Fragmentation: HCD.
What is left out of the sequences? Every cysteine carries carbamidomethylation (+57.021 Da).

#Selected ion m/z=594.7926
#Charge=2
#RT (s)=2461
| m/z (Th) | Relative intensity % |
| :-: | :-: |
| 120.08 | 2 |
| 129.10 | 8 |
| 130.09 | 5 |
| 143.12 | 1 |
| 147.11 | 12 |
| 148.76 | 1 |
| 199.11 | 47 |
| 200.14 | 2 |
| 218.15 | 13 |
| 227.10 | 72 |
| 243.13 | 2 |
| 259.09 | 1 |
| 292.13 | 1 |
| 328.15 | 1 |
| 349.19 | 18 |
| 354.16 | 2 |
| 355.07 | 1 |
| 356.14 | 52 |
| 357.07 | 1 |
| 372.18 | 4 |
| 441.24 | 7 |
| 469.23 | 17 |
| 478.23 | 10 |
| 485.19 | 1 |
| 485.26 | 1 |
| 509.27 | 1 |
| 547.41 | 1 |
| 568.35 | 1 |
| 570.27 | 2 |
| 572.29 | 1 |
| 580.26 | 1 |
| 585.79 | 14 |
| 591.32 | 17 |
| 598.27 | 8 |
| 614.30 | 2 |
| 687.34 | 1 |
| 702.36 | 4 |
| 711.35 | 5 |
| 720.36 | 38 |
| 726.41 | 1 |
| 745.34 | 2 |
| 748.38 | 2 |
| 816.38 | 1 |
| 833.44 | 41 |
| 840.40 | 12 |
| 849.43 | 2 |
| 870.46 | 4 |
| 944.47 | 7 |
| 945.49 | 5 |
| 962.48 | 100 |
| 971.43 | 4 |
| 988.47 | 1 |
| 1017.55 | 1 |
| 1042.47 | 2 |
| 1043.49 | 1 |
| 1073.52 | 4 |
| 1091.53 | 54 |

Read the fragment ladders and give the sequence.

Precursor m/z 594.7926, charge 2+, neutral mass 1187.571 Da.

Start at 19.018 (water plus a proton) and follow the y series from the C-terminus:
y1 147.11: +128.09 = K
y2 218.15: +71.04 = A
y3 349.19: +131.04 = M
y4 478.23: +129.04 = E
y5 591.32: +113.09 = L/I
y6 720.36: +129.04 = E
y7 833.44: +113.08 = L/I
y8 962.48: +129.04 = E
y9 1091.53: +129.05 = E
Subtract the last y ion from the whole peptide (MH+): 97.05 = P

Stepping through the b ions from the N-terminus, beginning from a proton (1.007):
b2 227.10: +226.09 = possibly E + P
b3 356.14: +129.04 = E
b4 469.23: +113.09 = L/I
b5 598.27: +129.04 = E
b6 711.35: +113.08 = L/I
b7 840.40: +129.05 = E
b8 971.43: +131.03 = M
b9 1042.47: +71.04 = A
What is left from the last b ion to MH+ less water: 128.10 = K

The sequence assigned to this spectrum is PEEIELEMAK, and its computed mass is 1187.574 Da. Note that the steps do not separate L from I.

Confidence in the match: 0.99
Ion assignments:
y8 962.48
b2 227.10
y9 1091.53
b3 356.14
a2 199.11
y7 833.44
y6 720.36
y3 349.19
b4 469.23
y5 591.32
p-H2O++ 585.79
y2 218.15
b7 840.40
y1 147.11
y4 478.23
b5 598.27
y1-H2O 129.10
a4 441.24
y8-H2O 944.47
y1-NH3 130.09
b6 711.35
int. EEI 372.18
b8 971.43
y9-H2O 1073.52
int. EI 243.13
int. EEI-H2O 354.16
a5 570.27
y2-H2O 200.14
b9 1042.47
a3 328.15
int. EE 259.09
int. EIEL 485.26
b5-H2O 580.26